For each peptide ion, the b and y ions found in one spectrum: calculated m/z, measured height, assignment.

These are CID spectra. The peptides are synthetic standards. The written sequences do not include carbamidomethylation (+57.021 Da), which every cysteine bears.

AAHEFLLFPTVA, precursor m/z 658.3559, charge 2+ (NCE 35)
280.140   5 b3; 387.224   51 y4; 513.774   1 b9++; 534.292   37 y5; 556.251   9 b5; 564.298   7 b10++; 613.832   59 b11++; 647.376   3 y6;
669.336   5 b6; 782.420   42 b7; 929.488   100 b8; 1127.588   7 b10

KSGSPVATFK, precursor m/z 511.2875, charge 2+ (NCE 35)
147.113   2 y1; 216.134   3 b2; 294.181   8 y2; 331.697   2 y6++; 360.188   2 b4; 395.229   8 y3; 438.235   2 b9++; 447.240   1 y9++;
466.266   6 y4; 556.309   3 b6; 565.334   1 y5; 627.346   5 b7; 662.387   22 y6; 728.394   8 b8; 749.419   4 y7; 806.441   28 y8;
875.462   23 b9; 893.473   100 y9

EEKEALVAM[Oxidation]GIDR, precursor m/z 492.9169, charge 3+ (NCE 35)
175.119   5 y1; 202.119   3 y3++; 230.629   2 y4++; 290.146   22 y2; 304.147   33 y5++; 339.666   89 y6++; 350.679   2 b6++; 389.200   38 y7++;
400.213   17 b7++; 403.230   13 y3; 435.732   13 b8++; 445.742   7 y8++; 460.251   100 y4; 481.260   47 y9++; 509.250   14 b9++; 537.760   5 b10++;
587.267   2 b5; 594.302   4 b11++; 607.287   75 y5; 609.829   18 y11++; 651.816   4 b12++; 678.324   69 y6; 700.351   12 b6; 777.392   9 y7;
799.420   13 b7; 870.457   4 b8

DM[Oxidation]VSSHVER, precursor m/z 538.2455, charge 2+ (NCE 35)
175.119   11 y1; 263.070   41 b2; 270.648   4 y4++; 304.162   20 y2; 314.164   2 y5++; 337.134   2 b6++; 357.680   7 y6++; 362.138   19 b3;
386.668   3 b7++; 403.230   15 y3; 407.214   18 y7++; 449.170   17 b4; 480.732   56 y8++; 627.321   32 y5; 673.261   12 b6; 714.353   100 y6;
772.329   17 b7; 813.421   56 y7; 901.372   17 b8